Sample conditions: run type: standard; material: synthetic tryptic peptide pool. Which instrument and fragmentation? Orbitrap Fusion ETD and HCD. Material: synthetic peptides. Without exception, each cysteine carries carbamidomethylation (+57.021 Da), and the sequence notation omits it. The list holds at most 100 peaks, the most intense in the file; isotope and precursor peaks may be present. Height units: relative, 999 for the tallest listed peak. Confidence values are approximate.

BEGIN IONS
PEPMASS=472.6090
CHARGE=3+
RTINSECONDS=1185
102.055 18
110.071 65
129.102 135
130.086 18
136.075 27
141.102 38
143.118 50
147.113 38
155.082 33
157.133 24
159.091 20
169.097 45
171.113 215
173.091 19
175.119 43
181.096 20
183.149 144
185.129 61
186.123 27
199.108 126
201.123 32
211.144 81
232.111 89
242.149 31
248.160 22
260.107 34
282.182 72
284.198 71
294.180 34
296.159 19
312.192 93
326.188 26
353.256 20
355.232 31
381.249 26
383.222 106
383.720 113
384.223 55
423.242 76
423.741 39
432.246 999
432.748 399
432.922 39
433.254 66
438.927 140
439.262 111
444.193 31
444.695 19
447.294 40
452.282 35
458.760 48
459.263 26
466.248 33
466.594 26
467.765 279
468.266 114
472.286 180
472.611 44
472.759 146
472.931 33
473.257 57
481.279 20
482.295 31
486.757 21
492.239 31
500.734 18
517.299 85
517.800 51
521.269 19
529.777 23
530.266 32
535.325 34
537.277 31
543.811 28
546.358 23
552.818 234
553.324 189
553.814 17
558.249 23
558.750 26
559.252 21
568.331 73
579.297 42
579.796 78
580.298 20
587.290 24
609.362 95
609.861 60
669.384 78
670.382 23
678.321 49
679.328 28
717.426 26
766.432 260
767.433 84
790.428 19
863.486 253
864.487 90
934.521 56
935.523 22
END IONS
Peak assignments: 110.071 [immonium H] | 141.102 [int. AP-CO] | 157.133 [int. LA-CO] | 169.097 [int. AP] | 171.113 [a_2] | 175.119 [y_1] | 181.096 [b_2-H2O] | 183.149 [int. PL-CO] | 185.129 [int. LA] | 186.123 [int. GK] | 199.108 [b_2] | 211.144 [int. PL] | 242.149 [int. AVA] | 282.182 [int. PLA] | 284.198 [a_3] | 294.180 [b_3-H2O] | 296.159 [int. PPT] | 312.192 [b_3] | 326.188 [y_6-H2O^2] | 355.232 [int. LAVA] | 381.249 [int. PLAV] | 383.720 [y_7^2] | 384.223 [int. PTGK] | 423.242 [y_8-H2O^2] | 423.741 [y_8-H2O^2+i] | 432.246 [y_8^2] | 432.748 [y_8^2+i] | 433.254 [y_8^2+2i] | 438.927 [y_13^3] | 439.262 [y_13^3+i] | 452.282 [int. PLAVA] | 458.760 [y_9-H2O^2] | 459.263 [y_9-H2O^2+i] | 467.765 [y_9^2] | 468.266 [y_9^2+i] | 472.611 [precursor^3] | 481.279 [int. PPTGK] | 482.295 [b_5] | 535.325 [b_6-H2O] | 543.811 [y_11-H2O^2] | 552.818 [y_11^2] | 553.324 [y_11^2+i] | 568.331 [y_5] | 609.362 [y_12^2] | 609.861 [y_12^2+i] | 669.384 [y_6] | 670.382 [y_6+i] | 766.432 [y_7] | 767.433 [y_7+i] | 863.486 [y_8] | 864.487 [y_8+i] | 934.521 [y_9] | 935.523 [y_9+i]
Sequence: TPLAVAPPTGKHAR - secure
Modifications: none
Monoisotopic mass: 1414.8045 Da
Share of listed intensity explained: 73%
Precursor neutral mass: 1414.805 Da